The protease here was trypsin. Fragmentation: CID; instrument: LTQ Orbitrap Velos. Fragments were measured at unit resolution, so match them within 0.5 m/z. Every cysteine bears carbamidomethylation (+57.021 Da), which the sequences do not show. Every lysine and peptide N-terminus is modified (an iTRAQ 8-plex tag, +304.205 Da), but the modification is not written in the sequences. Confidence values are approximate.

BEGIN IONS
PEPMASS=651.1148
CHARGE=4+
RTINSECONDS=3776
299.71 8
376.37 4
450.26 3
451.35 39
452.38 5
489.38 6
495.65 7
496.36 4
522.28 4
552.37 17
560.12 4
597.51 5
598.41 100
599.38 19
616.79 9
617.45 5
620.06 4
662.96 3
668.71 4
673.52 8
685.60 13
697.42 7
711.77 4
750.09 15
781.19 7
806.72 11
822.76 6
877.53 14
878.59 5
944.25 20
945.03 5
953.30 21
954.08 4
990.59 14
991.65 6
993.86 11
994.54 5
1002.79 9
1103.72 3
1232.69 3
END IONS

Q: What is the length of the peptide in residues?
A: The peptide is 17 residues long.

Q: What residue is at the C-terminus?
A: Lysine [K].

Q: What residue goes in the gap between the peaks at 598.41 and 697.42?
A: The gap is 99.01, which matches valine (V), residue mass 99.07.

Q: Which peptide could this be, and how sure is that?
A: ALCLDLLELNTTNEVFK - 99%

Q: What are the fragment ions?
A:
  451.35 y1
  598.41 y2
  299.71 y2^2+
  697.42 y3
  685.60 y9^2+
  750.09 y10^2+
  806.72 y11^2+
  376.37 b1
  489.38 b2
  877.53 b5
  990.59 b6
  1103.72 b7
  552.37 b7^2+
  1232.69 b8
  616.79 b8^2+
  673.52 b9^2+
  781.19 b11^2+
  953.30 b14^2+
  1002.79 b15^2+
  944.25 b14-H2O^2+
  993.86 b15-H2O^2+
  452.38 y1 isotope
  599.38 y2 isotope
  878.59 b5 isotope
  991.65 b6 isotope

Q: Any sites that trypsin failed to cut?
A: The peptide contains none.

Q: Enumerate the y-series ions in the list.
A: y1, y2, y3, y9, y10 and y11.

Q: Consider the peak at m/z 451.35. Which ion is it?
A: The signal at m/z 451.35 is annotated y1: the last residue (K), charge 1+.

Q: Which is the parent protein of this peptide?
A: Utrophin (Utrn, G3V7L1, Rattus norvegicus), residues 2862 to 2878.